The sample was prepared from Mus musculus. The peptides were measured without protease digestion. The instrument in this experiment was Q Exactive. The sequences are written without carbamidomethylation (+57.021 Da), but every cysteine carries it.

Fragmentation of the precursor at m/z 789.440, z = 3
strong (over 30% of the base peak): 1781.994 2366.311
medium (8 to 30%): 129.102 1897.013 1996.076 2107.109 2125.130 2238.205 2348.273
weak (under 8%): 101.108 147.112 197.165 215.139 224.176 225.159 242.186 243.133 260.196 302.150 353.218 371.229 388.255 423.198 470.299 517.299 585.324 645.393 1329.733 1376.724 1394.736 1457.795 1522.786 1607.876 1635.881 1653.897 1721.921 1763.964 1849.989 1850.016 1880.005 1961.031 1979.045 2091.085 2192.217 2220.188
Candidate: KLEVDPNIQAVRTQEKEQIK
Confidence: very high
Other candidates: none
Modifications: none
Chemical formula: C102H176N30O34
Calculated mass: 2365.2965 Da
Explained intensity: 87%
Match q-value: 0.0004
Protein: Keratin, type II cytoskeletal 8 (Krt8, P11679)
Residues: 83-102
Precursor neutral mass: 2365.298 Da
Order not fixed by the main ion series: P6-I8, A10-E15
Fragment ions: a1 101.108; y1-H2O 129.102; y1 147.112; int LE-CO 215.139; b2-H2O 224.176; b2-NH3 225.159; b2 242.186; int LE 243.133; y2 260.196; b3-H2O 353.218; b3 371.229; y3 388.255; b4 470.299; y4 517.299; b5 585.324; y5 645.393; y11 1329.733; y12 1457.795; b15 1721.921; y15-H2O 1763.964; y15 1781.994; b16 1850.016; y16-NH3 1880.005; y16 1897.013; b17-H2O 1961.031; b17 1979.045; y17 1996.076; b18 2107.109; y18 2125.130; b19 2220.188; y19 2238.205; parent 2366.311